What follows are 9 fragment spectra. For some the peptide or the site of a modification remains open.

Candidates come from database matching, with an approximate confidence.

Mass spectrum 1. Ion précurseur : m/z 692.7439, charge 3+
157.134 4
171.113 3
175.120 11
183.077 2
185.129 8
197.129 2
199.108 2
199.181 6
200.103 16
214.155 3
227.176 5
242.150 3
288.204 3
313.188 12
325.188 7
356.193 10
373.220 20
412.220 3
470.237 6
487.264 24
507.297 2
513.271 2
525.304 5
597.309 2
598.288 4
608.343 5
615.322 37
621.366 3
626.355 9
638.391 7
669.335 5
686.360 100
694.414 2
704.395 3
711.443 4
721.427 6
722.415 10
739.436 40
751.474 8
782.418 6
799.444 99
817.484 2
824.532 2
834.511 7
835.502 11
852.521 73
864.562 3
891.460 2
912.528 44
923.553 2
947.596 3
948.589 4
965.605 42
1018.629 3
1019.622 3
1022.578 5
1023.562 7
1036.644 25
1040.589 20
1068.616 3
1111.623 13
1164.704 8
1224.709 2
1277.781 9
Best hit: TPLNSLLILAQLLAQNPTR
Match probability: 99%
Could also be: -
Bonds covered: 14 of 18
Protein match: histidine kinase (barA1, A0ABY3YRU7)
Order taken from the database: T1-P2, L3-S5, P17-T18
Peak assignments: {"157.134": "int LA-CO", "171.113": "a2", "175.120": "y1", "185.129": "int LA", "199.108": "b2", "199.181": "int LL-CO", "200.103": "int AQ", "214.155": "int QL-CO", "227.176": "int LL", "242.150": "int QL", "313.188": "int LAQ", "325.188": "int PLN", "356.193": "y3-NH3", "373.220": "y3", "412.220": "int PLNS", "470.237": "y4-NH3", "487.264": "y4", "513.271": "b5", "525.304": "int PLNSL", "597.309": "y5-H2O", "608.343": "b6-H2O", "615.322": "y5", "626.355": "b6", "638.391": "int PLNSLL", "669.335": "y6-NH3", "686.360": "y6", "711.443": "a7", "721.427": "b7-H2O", "722.415": "b7-NH3", "739.436": "b7", "782.418": "y7-NH3", "799.444": "y7", "817.484": "y15-NH3²⁺", "834.511": "b8-H2O", "835.502": "b8-NH3", "852.521": "b8", "912.528": "y8", "947.596": "b9-H2O", "965.605": "b9", "1018.629": "b10-H2O", "1019.622": "b10-NH3", "1022.578": "y9-H2O", "1023.562": "y9-NH3", "1036.644": "b10", "1040.589": "y9", "1111.623": "y10", "1164.704": "b11", "1224.709": "y11", "1277.781": "b12"}

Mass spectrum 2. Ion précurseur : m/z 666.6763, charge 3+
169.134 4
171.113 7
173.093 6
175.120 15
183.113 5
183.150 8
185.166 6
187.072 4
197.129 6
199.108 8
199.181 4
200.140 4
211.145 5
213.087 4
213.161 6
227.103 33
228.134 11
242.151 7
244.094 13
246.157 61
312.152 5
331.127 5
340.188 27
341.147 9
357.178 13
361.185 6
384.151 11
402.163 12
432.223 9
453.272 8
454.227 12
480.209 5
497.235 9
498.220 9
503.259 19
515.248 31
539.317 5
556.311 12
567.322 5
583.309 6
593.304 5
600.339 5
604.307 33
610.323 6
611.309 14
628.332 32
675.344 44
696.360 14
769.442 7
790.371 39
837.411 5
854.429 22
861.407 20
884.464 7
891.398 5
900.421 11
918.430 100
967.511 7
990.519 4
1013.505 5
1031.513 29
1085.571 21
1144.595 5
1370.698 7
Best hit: INESAIPEILGADATAADAR
Match probability: 99%
Could also be: -
Bonds covered: 16 of 19
Protein match: Polyketide cyclase (SRIMR7_02440, A0ABY3YTB5)
Order taken from the database: I1-N2, S4-A5, P7-E8
Peak assignments: {"171.113": "int LG", "173.093": "int AT", "175.120": "y1", "183.150": "int IP-CO", "187.072": "int AD", "199.108": "int PE-CO", "200.140": "a2", "211.145": "int IP", "227.103": "int PE", "228.134": "b2", "242.151": "int LGA", "244.094": "int NE", "246.157": "y2", "331.127": "int NES", "340.188": "int IPE", "357.178": "b3", "361.185": "y3", "402.163": "int NESA", "432.223": "y4", "453.272": "int IPEI", "497.235": "b5-H2O", "498.220": "b5-NH3", "503.259": "y5", "515.248": "b5", "600.339": "a6", "604.307": "y6", "610.323": "b6-H2O", "611.309": "b6-NH3", "628.332": "b6", "675.344": "y7", "790.371": "y8", "854.429": "b8", "861.407": "y9", "900.421": "y10-H2O", "918.430": "y10", "967.511": "b9", "1013.505": "y11-H2O", "1031.513": "y11", "1144.595": "y12", "1370.698": "y14"}

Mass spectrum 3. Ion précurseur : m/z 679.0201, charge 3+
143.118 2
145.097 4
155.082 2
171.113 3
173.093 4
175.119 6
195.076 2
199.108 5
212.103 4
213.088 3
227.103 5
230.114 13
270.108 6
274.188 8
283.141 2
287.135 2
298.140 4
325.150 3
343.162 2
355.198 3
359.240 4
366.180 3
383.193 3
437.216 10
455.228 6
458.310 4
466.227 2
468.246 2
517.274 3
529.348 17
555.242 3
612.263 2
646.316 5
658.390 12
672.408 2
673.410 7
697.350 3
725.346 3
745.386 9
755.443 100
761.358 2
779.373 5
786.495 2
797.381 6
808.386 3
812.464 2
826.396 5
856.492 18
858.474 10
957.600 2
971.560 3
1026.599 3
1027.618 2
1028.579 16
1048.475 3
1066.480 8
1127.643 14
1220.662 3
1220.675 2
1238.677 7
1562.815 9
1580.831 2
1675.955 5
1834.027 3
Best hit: TAGGPAPGSTPDGLTPEAVAIR
Match probability: 99%
Could also be: -
Bonds covered: 14 of 21
Protein match: DUF2795 domain-containing protein (SRIMR7_36680, A0ABY3ZBM1)
Order taken from the database: T1-A2, P5-A6, P7-T10, P11-D12, A20-I21
Peak assignments: {"143.118": "int GL-CO", "145.097": "a2", "155.082": "b2-H2O", "171.113": "int GL", "173.093": "b2", "175.119": "y1", "199.108": "int TP", "212.103": "b3-H2O", "213.088": "int PD", "227.103": "int PE", "230.114": "b3", "270.108": "int PDG", "283.141": "int AGGP", "287.135": "b4", "298.140": "int PEA", "343.162": "int PGST", "359.240": "y3", "366.180": "b5-H2O", "383.193": "int PDGL", "437.216": "b6-H2O", "455.228": "b6", "458.310": "y4", "468.246": "int PEAVA", "529.348": "y5", "555.242": "int PGSTPD", "658.390": "y6", "755.443": "y7", "779.373": "b10-H2O", "797.381": "b10", "856.492": "y8", "1026.599": "y10", "1048.475": "b13-H2O", "1066.480": "b13", "1220.662": "y12-H2O", "1238.677": "y12", "1562.815": "y16-H2O", "1580.831": "y16"}

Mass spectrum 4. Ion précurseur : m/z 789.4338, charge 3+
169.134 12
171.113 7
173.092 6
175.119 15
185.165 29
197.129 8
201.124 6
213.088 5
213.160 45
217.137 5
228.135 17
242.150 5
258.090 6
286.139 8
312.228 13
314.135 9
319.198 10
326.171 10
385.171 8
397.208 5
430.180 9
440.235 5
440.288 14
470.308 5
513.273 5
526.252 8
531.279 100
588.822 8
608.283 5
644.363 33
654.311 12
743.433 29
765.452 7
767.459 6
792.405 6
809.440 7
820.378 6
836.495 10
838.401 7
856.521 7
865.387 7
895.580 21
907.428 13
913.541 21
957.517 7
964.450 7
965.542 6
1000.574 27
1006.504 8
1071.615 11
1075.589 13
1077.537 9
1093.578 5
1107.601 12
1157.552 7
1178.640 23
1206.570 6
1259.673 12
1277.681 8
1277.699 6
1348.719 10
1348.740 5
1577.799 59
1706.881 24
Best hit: IVVQPLDAEQTTASGLVIPDTAK
Match probability: 99%
Could also be: -
Bonds covered: 15 of 22
Protein match: Co-chaperonin GroES (groS1, A0ABY3Z3U8)
Order taken from the database: I1-V2, P5-D7, P19-D20, T21-K23
Peak assignments: {"171.113": "int GL", "173.092": "int TA", "185.165": "a2", "201.124": "y2-NH3", "213.088": "int PD", "213.160": "b2", "228.135": "int VQ", "312.228": "b3", "314.135": "int PDT", "319.198": "y3", "326.171": "int PLD", "385.171": "int PDTA", "397.208": "int PLDA", "440.288": "b4", "513.273": "y5-H2O", "526.252": "int PLDAE", "531.279": "y5", "644.363": "y6", "654.311": "int PLDAEQ", "743.433": "y7", "765.452": "b7", "836.495": "b8", "856.521": "y8", "913.541": "y9", "965.542": "b9", "1000.574": "y10", "1071.615": "y11", "1075.589": "b10-H2O", "1093.578": "b10", "1277.681": "b12-H2O", "1348.719": "b13-H2O"}

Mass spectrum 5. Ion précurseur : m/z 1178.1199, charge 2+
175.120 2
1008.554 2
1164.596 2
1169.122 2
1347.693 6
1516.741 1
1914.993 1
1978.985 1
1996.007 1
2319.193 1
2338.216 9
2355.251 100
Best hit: IVFPVSIHDAQNRGQSFGQVR
Match probability: 60%
Could also be: -
Peak assignments: {"175.120": "y1", "1008.554": "b9", "1169.122": "precursor-H2O²⁺", "1347.693": "y12", "1978.985": "y18-NH3", "1996.007": "y18"}

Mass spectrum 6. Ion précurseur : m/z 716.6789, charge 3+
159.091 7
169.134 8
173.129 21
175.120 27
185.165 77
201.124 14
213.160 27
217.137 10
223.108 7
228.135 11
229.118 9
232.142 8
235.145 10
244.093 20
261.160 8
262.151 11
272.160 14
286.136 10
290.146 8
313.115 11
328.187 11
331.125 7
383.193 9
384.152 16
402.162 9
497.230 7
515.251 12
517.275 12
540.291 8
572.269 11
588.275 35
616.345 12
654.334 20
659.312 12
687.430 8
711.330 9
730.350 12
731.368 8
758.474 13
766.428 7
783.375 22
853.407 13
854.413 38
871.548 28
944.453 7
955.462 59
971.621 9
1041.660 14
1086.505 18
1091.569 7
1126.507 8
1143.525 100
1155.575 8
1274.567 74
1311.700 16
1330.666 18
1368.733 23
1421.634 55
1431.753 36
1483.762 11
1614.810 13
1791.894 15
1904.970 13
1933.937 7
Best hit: LVDQSALFMGMTAENLHDR
Match probability: 99%
Could also be: -
Bonds covered: 13 of 18
Protein match: 3-oxoadipyl-CoA/3-oxo-5,6-dehydrosuberyl-CoA thiolase (paaJ3, A0ABY3YWU4)
Order taken from the database: L1-V2, Q4-L7, L16-H17
Peak assignments: {"175.120": "y1", "185.165": "a2", "213.160": "b2", "228.135": "int NL", "244.093": "int DQ", "261.160": "int LF", "272.160": "int SAL", "290.146": "y2", "313.115": "int DQS-H2O", "328.187": "b3", "331.125": "int DQS", "402.162": "int DQSA", "540.291": "y4", "572.269": "y10²⁺", "654.334": "y5", "783.375": "y6", "854.413": "y7", "955.462": "y8", "1086.505": "y9", "1126.507": "y10-NH3", "1143.525": "y10", "1274.567": "y11", "1421.634": "y12"}

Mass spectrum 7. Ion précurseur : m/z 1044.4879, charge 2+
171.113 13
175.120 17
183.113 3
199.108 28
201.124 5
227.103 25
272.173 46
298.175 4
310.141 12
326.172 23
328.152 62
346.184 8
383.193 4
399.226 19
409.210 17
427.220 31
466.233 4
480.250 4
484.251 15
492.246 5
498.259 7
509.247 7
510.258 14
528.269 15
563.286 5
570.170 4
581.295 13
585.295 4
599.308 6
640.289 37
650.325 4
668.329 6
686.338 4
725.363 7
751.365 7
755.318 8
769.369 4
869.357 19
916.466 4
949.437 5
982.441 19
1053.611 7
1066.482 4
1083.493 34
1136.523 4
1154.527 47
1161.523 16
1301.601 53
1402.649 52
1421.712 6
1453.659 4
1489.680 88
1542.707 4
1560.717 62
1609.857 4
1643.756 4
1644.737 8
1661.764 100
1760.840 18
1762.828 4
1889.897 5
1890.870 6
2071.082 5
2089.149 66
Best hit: TPEVTASTFATLNDMYGNR
Match probability: 99%
Could also be: -
Bonds covered: 16 of 18
Protein match: F420-dependent glucose-6-phosphate dehydrogenase (fgd3, A0ABY3YWT6)
Order taken from the database: T1-P2, G17-N18
Peak assignments: {"171.113": "a2", "175.120": "y1", "183.113": "int VT-H2O", "199.108": "b2", "201.124": "int VT", "227.103": "int PE", "310.141": "b3-H2O", "326.172": "int PEV", "328.152": "b3", "346.184": "y3", "399.226": "a4", "409.210": "b4-H2O", "427.220": "b4", "498.259": "int PEVTA", "509.247": "y4", "510.258": "b5-H2O", "528.269": "b5", "581.295": "b6-H2O", "599.308": "b6", "640.289": "y5", "668.329": "b7-H2O", "686.338": "b7", "755.318": "y6", "769.369": "b8-H2O", "869.357": "y7", "982.441": "y8", "1083.493": "y9", "1136.523": "y10-H2O", "1154.527": "y10", "1301.601": "y11", "1402.649": "y12", "1489.680": "y13", "1542.707": "y14-H2O", "1560.717": "y14", "1643.756": "y15-H2O", "1644.737": "y15-NH3", "1661.764": "y15", "1760.840": "y16"}

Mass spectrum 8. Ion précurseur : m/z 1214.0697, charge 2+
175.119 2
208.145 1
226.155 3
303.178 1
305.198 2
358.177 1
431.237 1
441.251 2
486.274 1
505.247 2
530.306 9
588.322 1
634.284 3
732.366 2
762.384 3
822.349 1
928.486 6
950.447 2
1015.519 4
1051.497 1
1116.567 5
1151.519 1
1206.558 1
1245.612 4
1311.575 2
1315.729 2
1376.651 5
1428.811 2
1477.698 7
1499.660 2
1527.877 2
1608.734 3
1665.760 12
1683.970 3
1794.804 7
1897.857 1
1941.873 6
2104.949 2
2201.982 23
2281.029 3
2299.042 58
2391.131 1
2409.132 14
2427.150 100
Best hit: KPPYFEGMTMETSPVSDVQGAR
Match probability: 99%
Could also be: -
Bonds covered: 18 of 21
Protein match: Aconitate hydratase (acnA, A0ABY3YWV9)
Order taken from the database: P14-V15, S16-D17, G20-A21
Peak assignments: {"175.119": "y1", "208.145": "b2-H2O", "226.155": "b2", "303.178": "y3", "305.198": "b3-H2O", "358.177": "int PPY", "431.237": "y4", "486.274": "b4", "505.247": "int PPYF", "530.306": "y5", "634.284": "int PPYFE", "732.366": "y7", "762.384": "b6", "928.486": "y9", "950.447": "b8", "1015.519": "y10", "1051.497": "b9", "1116.567": "y11", "1245.612": "y12", "1311.575": "b11", "1376.651": "y13", "1477.698": "y14", "1499.660": "b13", "1608.734": "y15", "1665.760": "y16", "1794.804": "y17", "1941.873": "y18", "2104.949": "y19", "2201.982": "y20", "2281.029": "y21-H2O", "2299.042": "y21", "2427.150": "precursor"}

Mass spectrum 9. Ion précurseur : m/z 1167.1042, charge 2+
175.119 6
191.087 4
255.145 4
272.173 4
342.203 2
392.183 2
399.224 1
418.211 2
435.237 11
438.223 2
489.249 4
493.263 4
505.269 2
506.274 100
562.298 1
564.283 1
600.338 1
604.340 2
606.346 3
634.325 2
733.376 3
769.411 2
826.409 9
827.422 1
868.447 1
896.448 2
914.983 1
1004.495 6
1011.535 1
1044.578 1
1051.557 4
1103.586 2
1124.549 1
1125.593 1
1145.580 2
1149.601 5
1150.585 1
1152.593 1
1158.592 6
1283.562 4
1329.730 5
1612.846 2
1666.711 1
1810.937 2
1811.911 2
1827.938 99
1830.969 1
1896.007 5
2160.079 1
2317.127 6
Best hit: SHGRPVSPGEPANLTLVDPAYR
Match probability: 60%
Could also be: -
Peak assignments: {"175.119": "y1", "438.223": "b4", "489.249": "y4-NH3", "506.274": "y4", "1004.495": "b10", "1158.592": "precursor-NH3²⁺", "1329.730": "y12", "1612.846": "y15", "1810.937": "b18-NH3", "1827.938": "b18", "1896.007": "y18"}

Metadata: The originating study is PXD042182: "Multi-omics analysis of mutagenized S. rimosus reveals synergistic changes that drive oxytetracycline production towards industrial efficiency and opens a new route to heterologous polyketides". Sample from Streptomyces rimosus subsp. rimosus. Digest: trypsin. The data come from Q Exactive HF. Processing: isotope clusters collapsed and converted to charge 1; other peaks left as measured.